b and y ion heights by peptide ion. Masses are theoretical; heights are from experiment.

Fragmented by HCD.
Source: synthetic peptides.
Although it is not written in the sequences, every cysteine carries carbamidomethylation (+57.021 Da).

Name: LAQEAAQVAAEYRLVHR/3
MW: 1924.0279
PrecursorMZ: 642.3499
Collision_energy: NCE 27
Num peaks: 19
175.119 100 y1
185.128 200 b2
312.178 10 y2
313.187 150 b3
422.251 30 y6(2+)
442.230 70 b4
486.772 20 y7(2+)
513.267 50 b5
522.291 40 y8(2+)
557.809 270 y9(2+)
584.304 20 b6
607.344 290 y10(2+)
671.373 340 y11(2+)
706.891 699 y12(2+)
742.410 849 y13(2+)
806.931 999 y14(2+)
807.436 929 b15(2+)
870.961 599 y15(2+)
906.479 310 y16(2+)

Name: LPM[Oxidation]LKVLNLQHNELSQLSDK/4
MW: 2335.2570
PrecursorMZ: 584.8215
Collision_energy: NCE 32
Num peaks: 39
147.113 200 y1
211.144 120 b2
231.632 10 y4(2+)
262.140 170 y2
300.183 20 b5(2+)
339.177 10 y6(2+)
349.172 420 y3
349.717 20 b6(2+)
358.180 120 b3
395.719 10 y7(2+)
406.259 10 b7(2+)
435.257 10 b11(3+)
462.256 320 y4
471.264 20 b4
473.271 90 b12(3+)
516.285 260 b13(3+)
553.980 20 b14(3+)
585.791 280 y10(2+)
590.314 140 y5
599.359 60 b5
649.820 50 y11(2+)
652.381 40 b11(2+)
660.369 80 y17(3+)
677.346 779 y6
698.427 60 b6
706.362 150 y12(2+)
709.381 410 y18(3+)
741.732 999 y19(3+)
763.384 230 y13(2+)
773.924 210 b13(2+)
790.430 420 y7
819.926 170 y14(2+)
830.466 60 b14(2+)
869.460 160 y15(2+)
919.473 190 y8
933.508 80 y16(2+)
990.050 100 y17(2+)
1033.516 210 y9
1170.575 140 y10

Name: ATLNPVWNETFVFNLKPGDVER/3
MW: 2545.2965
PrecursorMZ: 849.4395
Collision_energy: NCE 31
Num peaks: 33
173.092 160 b2
175.119 110 y1
286.176 30 b3
304.162 20 y2
400.219 110 b4
400.717 20 y7(2+)
403.230 200 y3
514.280 20 y9(2+)
575.278 30 y5
587.814 50 y10(2+)
596.340 20 b6
637.349 40 y11(2+)
672.331 999 y6
710.883 60 y12(2+)
761.407 80 y13(2+)
782.420 20 b7
800.426 220 y7
825.928 60 y14(2+)
882.949 190 y15(2+)
913.510 90 y8
975.989 390 y16(2+)
1025.505 80 b9
1027.553 150 y9
1074.050 310 y18(2+)
1126.553 10 b10
1131.071 40 y19(2+)
1174.621 240 y10
1273.690 130 y11
1420.758 80 y12
1521.806 60 y13
1650.849 30 y14
1764.891 30 y15
1950.971 10 y16

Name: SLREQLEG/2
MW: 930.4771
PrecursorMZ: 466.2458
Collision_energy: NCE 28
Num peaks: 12
201.123 50 b2
205.082 90 y2
307.666 150 b5(2+)
318.166 30 y3
357.224 60 b3
364.208 100 b6(2+)
428.730 30 b7(2+)
486.267 70 b4
614.326 859 b5
727.410 999 b6
731.368 110 y6
856.452 40 b7

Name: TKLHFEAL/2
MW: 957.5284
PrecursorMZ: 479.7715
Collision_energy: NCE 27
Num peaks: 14
132.102 679 y1
203.139 490 y2
230.150 170 b2
332.182 30 y3
343.234 60 b3
378.706 440 b6(2+)
414.224 999 b7(2+)
429.248 90 y7(2+)
616.309 150 y5
627.361 150 b5
729.393 360 y6
756.404 430 b6
827.441 519 b7
857.488 70 y7

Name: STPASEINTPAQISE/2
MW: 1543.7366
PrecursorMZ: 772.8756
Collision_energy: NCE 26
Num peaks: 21
148.060 200 y1
189.087 90 b2
235.092 999 y2
348.177 220 y3
357.177 120 b4
444.209 50 b5
476.235 90 y4
547.272 30 y5
573.251 120 b6
644.325 849 y6
686.336 130 b7
745.373 190 y7
800.378 100 b8
859.416 100 y8
901.426 320 b9
972.500 70 y9
1069.516 50 b11
1101.542 20 y10
1188.574 30 y11
1197.575 200 b12
1310.659 120 b13

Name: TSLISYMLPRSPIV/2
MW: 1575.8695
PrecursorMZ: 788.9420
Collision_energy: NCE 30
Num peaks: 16
189.087 100 b2
231.170 10 y2
302.171 350 b3
328.223 30 y3
415.255 120 y4
502.287 50 b5
571.356 40 y5
668.409 999 y6
781.493 340 y7
796.391 40 b7
909.475 20 b8
912.534 400 y8
1075.597 310 y9
1162.629 809 y10
1249.661 30 b11
1275.713 160 y11

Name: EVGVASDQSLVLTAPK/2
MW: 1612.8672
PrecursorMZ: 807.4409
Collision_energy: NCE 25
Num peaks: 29
147.113 10 y1
229.118 100 b2
244.166 200 y2
286.140 220 b3
315.203 170 y3
385.208 190 b4
416.250 140 y4
456.245 110 b5
529.334 210 y5
543.277 20 b6
579.822 20 y11(2+)
615.340 90 y12(2+)
628.403 120 y6
658.304 20 b7
693.385 150 y14(2+)
741.487 70 y7
742.920 30 y15(2+)
786.363 20 b8
828.519 150 y8
873.395 10 b9
956.578 130 y9
986.479 30 b10
1071.604 240 y10
1085.547 40 b11
1158.636 669 y11
1198.631 20 b12
1229.674 999 y12
1299.679 20 b13
1385.763 160 y14

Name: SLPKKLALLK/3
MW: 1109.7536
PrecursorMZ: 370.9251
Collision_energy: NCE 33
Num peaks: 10
147.113 879 y1
201.123 370 b2
260.197 460 y2
373.281 230 y3
407.300 180 y7(2+)
444.318 330 y4
455.826 480 y8(2+)
557.402 420 y5
685.497 999 y6
813.592 460 y7